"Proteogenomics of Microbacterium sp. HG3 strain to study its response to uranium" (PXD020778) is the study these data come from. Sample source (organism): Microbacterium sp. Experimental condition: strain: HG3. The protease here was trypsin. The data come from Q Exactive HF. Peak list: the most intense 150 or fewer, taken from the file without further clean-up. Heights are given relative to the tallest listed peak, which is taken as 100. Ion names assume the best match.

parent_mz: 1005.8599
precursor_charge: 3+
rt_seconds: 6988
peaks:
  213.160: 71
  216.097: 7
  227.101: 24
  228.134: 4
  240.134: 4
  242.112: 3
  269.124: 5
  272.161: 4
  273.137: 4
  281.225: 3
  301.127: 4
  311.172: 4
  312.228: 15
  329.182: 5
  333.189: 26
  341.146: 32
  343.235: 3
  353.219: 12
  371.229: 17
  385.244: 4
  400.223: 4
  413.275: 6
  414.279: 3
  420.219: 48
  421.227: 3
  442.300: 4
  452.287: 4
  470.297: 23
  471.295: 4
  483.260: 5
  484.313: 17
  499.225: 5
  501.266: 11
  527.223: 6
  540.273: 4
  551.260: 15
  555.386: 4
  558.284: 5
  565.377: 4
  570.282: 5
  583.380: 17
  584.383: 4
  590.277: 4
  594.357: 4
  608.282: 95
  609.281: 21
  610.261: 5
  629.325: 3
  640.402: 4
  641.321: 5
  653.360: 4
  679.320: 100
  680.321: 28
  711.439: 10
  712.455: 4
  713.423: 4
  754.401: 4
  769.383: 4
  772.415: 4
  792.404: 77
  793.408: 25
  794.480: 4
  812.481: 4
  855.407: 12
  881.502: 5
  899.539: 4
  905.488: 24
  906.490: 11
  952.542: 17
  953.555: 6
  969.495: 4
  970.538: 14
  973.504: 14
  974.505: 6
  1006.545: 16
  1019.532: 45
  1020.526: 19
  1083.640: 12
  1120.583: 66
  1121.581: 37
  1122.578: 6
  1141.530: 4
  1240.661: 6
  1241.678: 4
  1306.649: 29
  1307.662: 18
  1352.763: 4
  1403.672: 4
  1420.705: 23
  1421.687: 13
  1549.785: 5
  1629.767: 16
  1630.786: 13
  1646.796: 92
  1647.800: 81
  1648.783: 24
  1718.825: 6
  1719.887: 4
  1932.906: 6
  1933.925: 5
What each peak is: 213.16 (b2); 216.10 (internal TN); 227.10 (internal PE); 228.13 (internal NL); 272.16 (internal TGI); 273.14 (internal NW-CO); 301.13 (internal NW); 311.17 (internal TNL-H2O); 312.23 (b3); 329.18 (internal TNL); 333.19 (y3); 341.15 (internal PEN); 371.23 (internal VTGI); 413.28 (b4); 414.28 (b4+i); 420.22 (y4); 442.30 (a5); 452.29 (b5-H2O); 470.30 (b5); 501.27 (y10-H2O²⁺); 527.22 (internal PENW); 551.26 (y5); 555.39 (a6); 583.38 (b6); 584.38 (b6+i); 590.28 (y6-H2O); 608.28 (y6); 609.28 (y6+i); 640.40 (b7); 679.32 (y7); 680.32 (y7+i); 711.44 (b8); 792.40 (y8); 793.41 (y8+i); 794.48 (b9-H2O); 812.48 (b9); 881.50 (b10-H2O); 905.49 (y9); 906.49 (y9+i); 952.54 (b11-H2O); 1019.53 (y10); 1083.64 (b12); 1120.58 (y11); 1121.58 (y11+i); 1122.58 (y11+2i); 1306.65 (y12); 1307.66 (y12+i); 1403.67 (y13-NH3); 1420.71 (y13); 1629.77 (y15-NH3); 1646.80 (y15); 1647.80 (y15+i); 1932.91 (y19); 1933.93 (y19+i)
Peptide: IVVTGIGATSAIGGTAPENWTNLLAGMSGTR (prob. 99%)
Molecular formula: C130H215N37O43S | Share of listed intensity explained: 80% | Neutral mass: 3014.558 Da | Stretches of unproven order: I1-V2, S10-I12, G13-A16, P17-E18, G29-R31